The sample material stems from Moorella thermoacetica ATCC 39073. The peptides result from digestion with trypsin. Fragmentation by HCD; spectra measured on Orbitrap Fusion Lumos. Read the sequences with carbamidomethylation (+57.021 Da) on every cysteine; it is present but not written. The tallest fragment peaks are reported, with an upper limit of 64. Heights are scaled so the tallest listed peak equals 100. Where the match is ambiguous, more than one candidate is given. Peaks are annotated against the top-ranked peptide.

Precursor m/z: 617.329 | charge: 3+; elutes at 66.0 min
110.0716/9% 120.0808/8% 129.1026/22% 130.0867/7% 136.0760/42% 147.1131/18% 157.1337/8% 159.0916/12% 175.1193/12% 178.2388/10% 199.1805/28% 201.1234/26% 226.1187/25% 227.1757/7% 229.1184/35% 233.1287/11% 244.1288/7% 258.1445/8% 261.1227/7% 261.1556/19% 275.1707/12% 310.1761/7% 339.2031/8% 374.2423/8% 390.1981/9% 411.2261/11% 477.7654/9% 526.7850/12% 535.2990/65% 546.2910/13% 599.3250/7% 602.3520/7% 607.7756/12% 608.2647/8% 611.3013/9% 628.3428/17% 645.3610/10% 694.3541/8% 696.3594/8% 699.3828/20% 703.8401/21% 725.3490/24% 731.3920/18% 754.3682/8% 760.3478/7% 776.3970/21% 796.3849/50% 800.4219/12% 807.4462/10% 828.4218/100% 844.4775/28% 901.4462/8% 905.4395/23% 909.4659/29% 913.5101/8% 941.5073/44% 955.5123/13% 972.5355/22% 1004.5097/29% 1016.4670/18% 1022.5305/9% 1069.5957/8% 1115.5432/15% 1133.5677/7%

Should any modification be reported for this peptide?
Negative.

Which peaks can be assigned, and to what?
mz,ion
147.1131,y1
310.1761,y2
411.2261,y3
611.3013,y5
725.3490,y6
796.3849,y7
909.4659,y8
628.3428,b5
699.3828,b6
828.4218,b7
941.5073,b8
129.1026,y1-H2O
130.0867,y1-NH3
800.4219,a7
913.5101,a8
136.0760,Imm-Y

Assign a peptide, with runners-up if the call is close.
RQLTEAEILANAETYK, secure, 99%
Likely co-fragmented peptide: YPQLEEVLNK (2+, m/z 616.83): b2 261.1227, y2 261.1556, y3 374.2423, y5 602.3520, y6 731.3920, b6 760.3478, y7 844.4775, y8 972.5355, y9 1069.5957